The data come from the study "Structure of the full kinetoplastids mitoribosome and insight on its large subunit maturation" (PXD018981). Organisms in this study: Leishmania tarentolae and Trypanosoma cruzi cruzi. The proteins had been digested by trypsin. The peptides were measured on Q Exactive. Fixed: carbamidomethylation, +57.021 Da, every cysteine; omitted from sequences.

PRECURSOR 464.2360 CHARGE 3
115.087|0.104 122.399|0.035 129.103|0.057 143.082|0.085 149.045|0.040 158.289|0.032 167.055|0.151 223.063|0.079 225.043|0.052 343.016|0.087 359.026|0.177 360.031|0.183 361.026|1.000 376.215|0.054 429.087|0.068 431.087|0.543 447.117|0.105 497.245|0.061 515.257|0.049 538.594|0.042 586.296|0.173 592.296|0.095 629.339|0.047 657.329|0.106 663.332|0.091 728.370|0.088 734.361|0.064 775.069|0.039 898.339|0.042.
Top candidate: RGEATAAAAESASAK [0.90]
Modifications: none; Formula: C55H95N19O23; Calculated mass: 1389.6848 Da; Mass error: +1.0 ppm; Cleavages seen: 6 of 14; Protein match: Uncharacterized protein (LtaPh_0100600, A0A640K7S3); Location: 205-219; Protein's organism: Leishmania tarentolae; Measured neutral mass: 1389.686 Da; Order not shown by the fragments: R1-T5, E10-S11, A12-K15
Fragment ions:
y4: 376.215
y6: 592.296
y7: 663.332
y8: 734.361
b5: 515.257
b6: 586.296
b7: 657.329
b8: 728.370
y1-H2O: 129.103
b5-H2O: 497.245
a7: 629.339